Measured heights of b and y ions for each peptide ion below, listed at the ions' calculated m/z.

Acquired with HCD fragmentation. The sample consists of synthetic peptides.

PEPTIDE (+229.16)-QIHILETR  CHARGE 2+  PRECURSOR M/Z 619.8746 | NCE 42
* 175.12 -> 100 y1
* 276.17 -> 89 y2
* 358.23 -> 72 b1
* 361.23 -> 12 b4++
* 405.21 -> 5 y3
* 417.77 -> 3 b5++
* 471.31 -> 56 b2
* 518.29 -> 11 y4
* 608.37 -> 70 b3
* 631.38 -> 12 y5
* 721.46 -> 16 b4
* 768.44 -> 17 y6
* 834.54 -> 6 b5
* 881.52 -> 11 y7
* 963.58 -> 5 b6

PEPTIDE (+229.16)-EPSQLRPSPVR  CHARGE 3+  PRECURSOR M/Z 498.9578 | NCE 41
* 175.12 -> 64 y1
* 186.12 -> 1 y3++
* 274.19 -> 2 y2
* 278.17 -> 8 y5++
* 359.21 -> 5 b1
* 371.24 -> 23 y3
* 456.27 -> 2 b2
* 458.27 -> 20 y4
* 470.77 -> 29 b6++
* 519.30 -> 10 b7++
* 555.32 -> 100 y5
* 562.82 -> 36 b8++
* 611.34 -> 2 b9++
* 660.88 -> 5 b10++
* 784.44 -> 2 b5
* 940.54 -> 8 b6
* 1124.63 -> 2 b8

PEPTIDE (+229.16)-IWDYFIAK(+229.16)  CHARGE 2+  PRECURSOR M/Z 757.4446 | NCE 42
* 343.25 -> 74 b1
* 376.28 -> 55 y1
* 447.31 -> 58 y2
* 529.33 -> 16 b2
* 560.40 -> 27 y3
* 644.36 -> 100 b3
* 707.47 -> 16 y4
* 807.42 -> 34 b4
* 870.53 -> 19 y5
* 954.49 -> 25 b5
* 985.56 -> 8 y6
* 1067.58 -> 7 b6
* 1138.61 -> 2 b7
* 1171.63 -> 8 y7